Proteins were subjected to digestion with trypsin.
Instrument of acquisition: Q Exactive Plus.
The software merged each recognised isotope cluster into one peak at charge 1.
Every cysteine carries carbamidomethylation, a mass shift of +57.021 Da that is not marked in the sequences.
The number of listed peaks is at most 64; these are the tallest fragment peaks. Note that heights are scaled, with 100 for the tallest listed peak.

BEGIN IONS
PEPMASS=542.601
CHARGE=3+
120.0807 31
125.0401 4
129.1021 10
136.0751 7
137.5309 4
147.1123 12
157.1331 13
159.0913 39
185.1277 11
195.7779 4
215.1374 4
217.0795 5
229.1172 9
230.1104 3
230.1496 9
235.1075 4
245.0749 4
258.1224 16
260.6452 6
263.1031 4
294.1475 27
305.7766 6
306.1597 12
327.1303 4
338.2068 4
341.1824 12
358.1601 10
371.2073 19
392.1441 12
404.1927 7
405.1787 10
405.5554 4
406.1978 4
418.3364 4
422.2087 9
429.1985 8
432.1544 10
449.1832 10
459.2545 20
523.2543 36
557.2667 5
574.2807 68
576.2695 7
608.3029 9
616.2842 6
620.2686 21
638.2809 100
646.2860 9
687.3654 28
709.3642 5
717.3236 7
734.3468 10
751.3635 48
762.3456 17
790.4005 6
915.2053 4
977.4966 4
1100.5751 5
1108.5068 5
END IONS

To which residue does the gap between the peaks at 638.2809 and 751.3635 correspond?
Observed difference: 113.0826. Matching residue: leucine or isoleucine (L/I). Residue mass: 113.0841.

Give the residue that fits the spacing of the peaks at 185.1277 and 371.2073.
The difference is 186.0796, which corresponds to tryptophan (W), residue mass 186.0793.

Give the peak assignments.
638.2809 is y5; 574.2807 is y5-CH4SO; 751.3635 is y6; 159.0913 is imm W; 523.2543 is y4; 120.0807 is imm F; 687.3654 is y6-CH4SO; 294.1475 is y2; 620.2686 is y5-H2O; 459.2545 is y4-CH4SO; 371.2073 is b3; 762.3456 is b6; 258.1224 is internal AW; 157.1331 is a2; 147.1123 is y1; 392.1441 is internal FDE; 185.1277 is b2; 129.1021 is y1-H2O; 358.1601 is internal DEL; 734.3468 is a6; 449.1832 is internal WFD; 405.1787 is y3-NH3; 230.1496 is y2-CH4SO; 422.2087 is y3; 229.1172 is internal LD; 404.1927 is y3-H2O; 217.0795 is internal DT; 1108.5068 is y9; 263.1031 is internal FD; 245.0749 is internal DE; 235.1075 is internal FD-CO

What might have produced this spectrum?
LAWFDELLDTQM[+15.9949]K, high, 99%

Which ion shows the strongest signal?
m/z 638.2809, ion y5, the last 5 residues (DTQMK), charge 1+.